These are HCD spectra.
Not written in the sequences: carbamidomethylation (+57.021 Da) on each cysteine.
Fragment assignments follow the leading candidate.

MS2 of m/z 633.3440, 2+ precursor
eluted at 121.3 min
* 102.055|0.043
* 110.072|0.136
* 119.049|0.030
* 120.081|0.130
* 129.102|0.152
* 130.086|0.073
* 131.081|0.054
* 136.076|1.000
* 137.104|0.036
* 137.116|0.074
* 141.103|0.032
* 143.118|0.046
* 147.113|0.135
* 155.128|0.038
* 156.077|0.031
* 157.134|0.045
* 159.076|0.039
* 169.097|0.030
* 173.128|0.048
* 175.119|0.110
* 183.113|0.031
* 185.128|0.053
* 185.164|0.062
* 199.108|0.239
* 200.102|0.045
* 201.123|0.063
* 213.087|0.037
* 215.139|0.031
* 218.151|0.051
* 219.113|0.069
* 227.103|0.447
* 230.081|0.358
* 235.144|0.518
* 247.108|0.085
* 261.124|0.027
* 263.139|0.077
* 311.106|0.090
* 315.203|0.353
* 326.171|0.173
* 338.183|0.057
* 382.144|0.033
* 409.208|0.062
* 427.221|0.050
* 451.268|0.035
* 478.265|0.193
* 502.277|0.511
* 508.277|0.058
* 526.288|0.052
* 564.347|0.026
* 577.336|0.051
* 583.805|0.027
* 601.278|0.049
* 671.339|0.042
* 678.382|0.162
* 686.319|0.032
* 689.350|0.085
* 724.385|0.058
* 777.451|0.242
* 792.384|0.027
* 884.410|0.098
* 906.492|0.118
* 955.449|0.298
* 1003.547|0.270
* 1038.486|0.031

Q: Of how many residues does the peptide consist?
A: It has 11 residues.

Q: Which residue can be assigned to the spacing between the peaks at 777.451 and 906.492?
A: The difference is 129.041, which corresponds to glutamate (E), residue mass 129.043.

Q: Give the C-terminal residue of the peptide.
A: Lysine (K).

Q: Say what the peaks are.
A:
147.113 → y1
218.151 → y2
315.203 → y3
478.265 → y4
577.336 → y5
678.382 → y6
777.451 → y7
906.492 → y8
1003.547 → y9
502.277 → y9^2+
583.805 → y10^2+
263.139 → b2
689.350 → b6
129.102 → y1-H2O
130.086 → y1-NH3
201.123 → y2-NH3
671.339 → b6-H2O
235.144 → a2
141.103 → PA-CO internal
169.097 → PA internal
199.108 → PE-CO internal
227.103 → PE internal
261.124 → YP internal
326.171 → PEV internal
427.221 → PEVT internal
526.288 → PEVTV internal
102.055 → Imm-E
136.076 → Imm-Y

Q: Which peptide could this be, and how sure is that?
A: VYPEVTVYPAK - confident, 99%
Probable second peptide in the scan: YM[Oxidation]ACCLLYR, 2+, precursor 633.28. Ions: y1 175.119, b2 311.106, y2 338.183, b3 382.144, y3 451.268, y4 564.347, y5 724.385, y6 884.410, y7 955.449